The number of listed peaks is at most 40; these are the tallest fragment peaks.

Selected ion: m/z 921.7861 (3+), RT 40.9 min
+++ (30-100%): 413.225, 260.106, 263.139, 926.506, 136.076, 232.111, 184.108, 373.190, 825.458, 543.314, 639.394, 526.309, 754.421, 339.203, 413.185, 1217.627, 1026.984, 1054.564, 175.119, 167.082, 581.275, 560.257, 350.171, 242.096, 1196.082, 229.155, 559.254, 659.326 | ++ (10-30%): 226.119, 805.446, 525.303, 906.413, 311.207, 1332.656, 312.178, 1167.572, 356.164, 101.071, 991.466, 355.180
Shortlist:
1) QMIGPALAAVNSDYDYQTADLITHR: confident
Modifications: none; Theoretical neutral mass: 2762.3334 Da; From protein: Lpg1974 family pore-forming outer membrane protein (O6C86_10850, A0AAP3HGA8); Location: 132-156; Peptide ends: one end was not made by the enzyme
Peak identities:
101.071: a1
136.076: Y immonium
175.119: y1
226.119: internal GPA
232.111: a2
242.096: b2-H2O
260.106: b2
312.178: y2
339.203: internal IGPA
355.180: b3-H2O
356.164: b3-NH3
373.190: b3
413.185: b4-NH3
413.225: y3
526.309: y4
581.275: b6-NH3
639.394: y5
754.421: y6
825.458: y7
906.413: y15++
926.506: y8
991.466: y17++
1026.984: y18++
1054.564: y9
1167.572: y21++
1196.082: y22++
1217.627: y10
1332.656: y11

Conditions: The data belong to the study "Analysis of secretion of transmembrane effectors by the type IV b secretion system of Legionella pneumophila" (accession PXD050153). Sample organism: Legionella pneumophila. Proteolytic enzyme: trypsin. Instrument: Q Exactive; fragmentation: HCD.